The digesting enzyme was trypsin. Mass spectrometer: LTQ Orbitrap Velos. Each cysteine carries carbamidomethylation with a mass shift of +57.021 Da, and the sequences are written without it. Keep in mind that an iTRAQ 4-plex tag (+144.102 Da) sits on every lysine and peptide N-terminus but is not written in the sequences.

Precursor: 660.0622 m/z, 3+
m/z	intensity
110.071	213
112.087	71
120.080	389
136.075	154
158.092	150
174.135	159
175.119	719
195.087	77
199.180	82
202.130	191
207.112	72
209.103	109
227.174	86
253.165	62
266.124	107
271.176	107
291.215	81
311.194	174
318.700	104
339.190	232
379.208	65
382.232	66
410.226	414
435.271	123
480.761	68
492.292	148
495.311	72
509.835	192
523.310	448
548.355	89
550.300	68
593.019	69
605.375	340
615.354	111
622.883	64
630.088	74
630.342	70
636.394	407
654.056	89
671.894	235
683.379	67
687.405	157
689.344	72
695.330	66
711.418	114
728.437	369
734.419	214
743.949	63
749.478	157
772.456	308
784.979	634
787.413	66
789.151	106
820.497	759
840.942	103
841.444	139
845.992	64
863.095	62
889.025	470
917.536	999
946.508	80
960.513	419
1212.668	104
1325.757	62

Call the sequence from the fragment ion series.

The neutral mass calculated from the precursor m/z 660.0622 and charge 3+ is 1977.165 Da.

We read the y series from the C-terminus, starting from water plus a proton (19.018):
y1 175.119: +156.101 = R
y3 435.271: +260.152 = a mass that would fit F + L/I
y4 492.292: +57.021 = G
y5 605.375: +113.083 = L/I
y6 734.419: +129.044 = E
y8 960.513: +226.094 = a mass that would fit E + P
From the final y ion to the whole peptide (MH+): 1017.66 = a stretch that the mass alone does not identify

From a start of one proton (1.007), the b ions read from the N-terminal end:
b1 202.130: +201.123 = G with the terminal +144.10
b2 339.190: +137.060 = H
b3 410.226: +71.036 = A
b4 523.310: +113.084 = L/I
b5 636.394: +113.084 = L/I
b6 749.478: +113.084 = L/I

Between the cleavages of b 749.478 and y 960.513, by the precursor mass: 269.19 = a mass that would fit L/I + R

These steps get as far as GHALLL[269.19 Da][226.094 Da]ELG[260.152 Da]R, leaving the gaps open. L is written for L/I.

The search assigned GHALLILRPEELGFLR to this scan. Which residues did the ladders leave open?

269.19: LR, 269.185 by calculation
226.094: PE, 226.095 by calculation
260.152: FL, 260.152 by calculation
Whole peptide: calculated 1977.165 Da, measured 1977.165.

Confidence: high
Assigned peaks: 175.12: y1, 435.27: y3, 492.29: y4, 605.38: y5, 734.42: y6, 960.51: y8, 480.76: y8^2+, 615.35: y10^2+, 671.89: y11^2+, 728.44: y12^2+, 784.98: y13^2+, 820.50: y14^2+, 889.03: y15^2+, 593.02: y15^3+, 202.13: b1, 339.19: b2, 410.23: b3, 523.31: b4, 636.39: b5, 318.70: b5^2+, 749.48: b6, 509.84: b8^2+, 622.88: b10^2+, 687.41: b11^2+, 743.95: b12^2+, 772.46: b13^2+, 845.99: b14^2+, 158.09: y1-NH3, 271.18: y2-NH3, 550.30: y9-NH3^2+, 1212.67: y10-NH3, 1325.76: y11-NH3, 174.14: a1, 311.19: a2, 382.23: a3, 495.31: a4, 654.06: precursor-H2O^3+, 199.18: internal-LL-CO, 209.10: internal-HA, 227.17: internal-LL, 110.07: imm H, 112.09: imm R-NH3, 120.08: imm F